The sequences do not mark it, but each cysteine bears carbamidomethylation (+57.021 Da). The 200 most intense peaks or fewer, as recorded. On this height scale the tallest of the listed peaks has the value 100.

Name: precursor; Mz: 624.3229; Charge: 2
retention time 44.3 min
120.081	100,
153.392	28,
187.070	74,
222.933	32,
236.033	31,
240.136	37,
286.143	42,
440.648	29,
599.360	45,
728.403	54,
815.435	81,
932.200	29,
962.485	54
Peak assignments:
120.081 → imm. F
815.435 → y7
187.070 → b2
728.403 → y6
599.360 → y5
286.143 → b3
Top candidate: EGVFSEQARPK
Confidence: 0.99
Alternative assignments: -
Modified residues: none | Monoisotopic mass: 1246.6306 Da | Error: +0.5 ppm | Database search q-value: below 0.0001 | Source protein: Thymidylate synthase (thyA, Q04LL8) | Stretches of unproven order: E1-G2, Q7-K11

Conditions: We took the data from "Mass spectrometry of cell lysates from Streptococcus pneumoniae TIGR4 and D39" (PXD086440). The study's record names Streptococcus pneumoniae TIGR4 and Streptococcus pneumoniae D39. Experimental condition: strain: D39; genotype: wild type; material: cell lysate; extract: size-exclusion fractions 4-5, >10 kDa, SDS-PAGE band. The enzyme used for digestion was trypsin. Run on Q Exactive HF.